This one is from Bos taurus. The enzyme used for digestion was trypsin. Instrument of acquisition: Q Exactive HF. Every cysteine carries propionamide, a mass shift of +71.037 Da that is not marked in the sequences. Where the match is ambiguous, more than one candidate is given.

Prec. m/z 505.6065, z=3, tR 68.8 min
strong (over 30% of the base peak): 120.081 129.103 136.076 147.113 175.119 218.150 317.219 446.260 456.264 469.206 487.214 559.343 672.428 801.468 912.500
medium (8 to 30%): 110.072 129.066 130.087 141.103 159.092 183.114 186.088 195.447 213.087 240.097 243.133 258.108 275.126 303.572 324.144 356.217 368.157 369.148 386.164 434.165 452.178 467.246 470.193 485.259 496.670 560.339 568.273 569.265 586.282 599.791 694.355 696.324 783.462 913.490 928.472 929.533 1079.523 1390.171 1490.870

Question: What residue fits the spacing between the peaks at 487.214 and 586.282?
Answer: The spacing of 99.068 matches valine (V), whose residue mass is 99.068.

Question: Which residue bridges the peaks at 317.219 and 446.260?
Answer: Gap of 129.041 observed, consistent with residue mass 129.043 for glutamate (E).

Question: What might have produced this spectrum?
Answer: QGAETVQELLEVAK - secure, 99%

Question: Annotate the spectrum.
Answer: 559.343 [y5], 801.468 [y7], 469.206 [b5-H2O], 672.428 [y6], 487.214 [b5], 446.260 [y4], 147.113 [y1], 456.264 [y8-H2O++], 912.500 [y8-NH3], 218.150 [y2], 129.103 [y1-H2O], 317.219 [y3], 243.133 [internal-EL], 929.533 [y8], 258.108 [internal-QE], 568.273 [b6-H2O], 586.282 [b6], 240.097 [b3-NH3], 356.217 [internal-ELL], 470.193 [b5-NH3], 130.087 [y1-NH3], 696.324 [b7-H2O], 386.164 [b4], 186.088 [b2], 485.259 [internal-ELLE], 783.462 [y7-H2O], 368.157 [b4-H2O], 129.066 [internal-GA], 569.265 [b6-NH3]

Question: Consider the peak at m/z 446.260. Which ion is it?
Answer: Peak at m/z 446.260, assigned y4: the last 4 residues (EVAK), charge 1+.

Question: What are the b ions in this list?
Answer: b2, b4, b5 and b6.

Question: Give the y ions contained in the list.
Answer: y1, y2, y3, y4, y5, y6, y7 and y8.

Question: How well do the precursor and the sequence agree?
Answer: The calculated m/z comes out at 505.6069, for an error of -0.7 ppm.